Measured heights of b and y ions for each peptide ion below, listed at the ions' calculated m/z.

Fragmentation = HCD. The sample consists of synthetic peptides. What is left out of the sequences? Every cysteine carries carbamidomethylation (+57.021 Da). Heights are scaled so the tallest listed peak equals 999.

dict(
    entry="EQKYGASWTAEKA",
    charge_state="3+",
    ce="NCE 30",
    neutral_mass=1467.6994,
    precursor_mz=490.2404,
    mz_array=[218.150, 258.108, 260.142, 347.193, 353.182, 418.230, 519.277, 606.306, 677.325, 690.333, 705.357, 764.357, 792.389, 1083.510],
    intensity_array=[398, 52, 161, 240, 66, 584, 999, 103, 39, 21, 181, 53, 69, 41],
    ion=["y2+", "b2+", "y5++", "y3+", "y6++", "y4+", "y5+", "y11++", "b6+", "b12++", "y6+", "b7+", "y7+", "y10+"]
)

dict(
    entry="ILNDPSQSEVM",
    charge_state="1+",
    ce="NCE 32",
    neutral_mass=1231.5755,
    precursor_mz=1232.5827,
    mz_array=[227.175, 456.245, 553.298, 640.330, 768.389, 777.345, 984.463],
    intensity_array=[867, 955, 240, 319, 401, 999, 351],
    ion=["b2+", "b4+", "b5+", "b6+", "b7+", "y7+", "b9+"]
)

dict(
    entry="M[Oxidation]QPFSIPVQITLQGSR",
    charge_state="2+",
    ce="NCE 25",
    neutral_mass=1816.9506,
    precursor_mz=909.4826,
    mz_array=[175.119, 276.101, 319.172, 373.154, 447.231, 520.222, 549.817, 560.315, 606.359, 607.254, 661.363, 720.339, 771.936, 774.447, 902.505, 916.460, 1001.574, 1098.627, 1157.602, 1211.711, 1258.650, 1298.743, 1371.734, 1445.811, 1542.864],
    intensity_array=[4, 225, 28, 16, 22, 78, 9, 14, 4, 45, 60, 139, 454, 24, 34, 5, 13, 999, 14, 100, 5, 95, 5, 33, 319],
    ion=["y1+", "b2+", "y3+", "b3+", "y4+", "b4+", "y10++", "y5+", "y11++", "b5+", "y6+", "b6+", "y14++", "y7+", "y8+", "b8+", "y9+", "y10+", "b10+", "y11+", "b11+", "y12+", "b12+", "y13+", "y14+"]
)

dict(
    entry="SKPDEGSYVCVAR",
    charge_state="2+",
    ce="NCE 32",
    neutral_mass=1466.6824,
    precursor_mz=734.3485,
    mz_array=[175.119, 216.134, 246.156, 345.224, 428.214, 505.255, 557.257, 604.324, 626.785, 690.832, 767.387, 854.419, 911.440, 1040.483, 1155.510, 1222.541, 1252.563],
    intensity_array=[106, 286, 52, 47, 15, 156, 11, 120, 839, 64, 165, 128, 394, 393, 304, 10, 999],
    ion=["y1+", "b2+", "y2+", "y3+", "b4+", "y4+", "b5+", "y5+", "y11++", "y12++", "y6+", "y7+", "y8+", "y9+", "y10+", "b11+", "y11+"]
)

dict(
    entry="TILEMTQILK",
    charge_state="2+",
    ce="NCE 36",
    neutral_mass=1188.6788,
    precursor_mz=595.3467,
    mz_array=[147.113, 215.139, 260.197, 328.223, 373.281, 457.266, 501.340, 602.387, 733.428, 862.470, 975.554],
    intensity_array=[183, 999, 162, 76, 207, 24, 97, 228, 495, 568, 948],
    ion=["y1+", "b2+", "y2+", "b3+", "y3+", "b4+", "y4+", "y5+", "y6+", "y7+", "y8+"]
)